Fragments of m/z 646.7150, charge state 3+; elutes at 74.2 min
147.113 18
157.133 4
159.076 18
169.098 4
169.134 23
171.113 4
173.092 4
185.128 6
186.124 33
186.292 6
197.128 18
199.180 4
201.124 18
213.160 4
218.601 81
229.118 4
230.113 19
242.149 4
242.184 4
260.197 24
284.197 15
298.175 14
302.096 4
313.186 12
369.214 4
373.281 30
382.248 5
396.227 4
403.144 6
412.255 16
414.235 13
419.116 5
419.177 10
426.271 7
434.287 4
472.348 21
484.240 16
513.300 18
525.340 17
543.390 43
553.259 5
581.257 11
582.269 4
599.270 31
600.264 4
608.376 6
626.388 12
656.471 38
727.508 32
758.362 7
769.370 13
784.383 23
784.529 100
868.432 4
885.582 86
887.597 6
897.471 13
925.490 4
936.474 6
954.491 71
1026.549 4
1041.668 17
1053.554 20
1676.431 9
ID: GKPVTADDLGVTGALAVLLK
Chance of being right: 99%
Chemical formula: C87H152N22O27
Error: +1.8 ppm
Bonds covered: 15 of 19
Measured neutral mass: 1937.123 Da
Order not shown by the fragments: G1-K2, P3-V4, A6-D8
Assigned peaks:
147.113 18 y1
157.133 4 int AL-28
159.076 18 int TG
169.098 4 b2-17
169.134 23 int PV-28
171.113 4 int LG
173.092 4 int TA
185.128 6 int AL
186.124 33 b2
186.292 6 unassigned
197.128 18 int PV
199.180 4 unassigned
201.124 18 int VT
213.160 4 int VL
218.601 81 unassigned
229.118 4 int DL
230.113 19 int TGA
242.149 4 b5^2
242.184 4 y2-18
260.197 24 y2
284.197 15 int LAV
298.175 14 int PVT
302.096 4 unassigned
313.186 12 int GALA
369.214 4 int PVTA
373.281 30 y3
382.248 5 b4
396.227 4 unassigned
403.144 6 int TADD
412.255 16 unassigned
414.235 13 unassigned
419.116 5 unassigned
419.177 10 unassigned
426.271 7 int KPVT
434.287 4 y9-18^2
472.348 21 y4
484.240 16 int PVTAD
513.300 18 unassigned
525.340 17 unassigned
543.390 43 y5
553.259 5 unassigned
581.257 11 unassigned
582.269 4 unassigned
599.270 31 int PVTADD
600.264 4 unassigned
608.376 6 unassigned
626.388 12 y13-18^2
656.471 38 y6
727.508 32 y7
758.362 7 unassigned
769.370 13 unassigned
784.383 23 b8
784.529 100 y8
868.432 4 unassigned
885.582 86 y9
887.597 6 unassigned
897.471 13 b9
925.490 4 unassigned
936.474 6 b10-18
954.491 71 b10
1026.549 4 unassigned
1041.668 17 y11
1053.554 20 b11
1676.431 9 unassigned

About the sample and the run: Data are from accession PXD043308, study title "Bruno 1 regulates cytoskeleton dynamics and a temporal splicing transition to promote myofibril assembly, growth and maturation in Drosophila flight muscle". Sample source (organism): Drosophila melanogaster. The sample: material: flight muscle. Peptides were generated by digestion with trypsin. Acquisition: HCD on Q Exactive HF.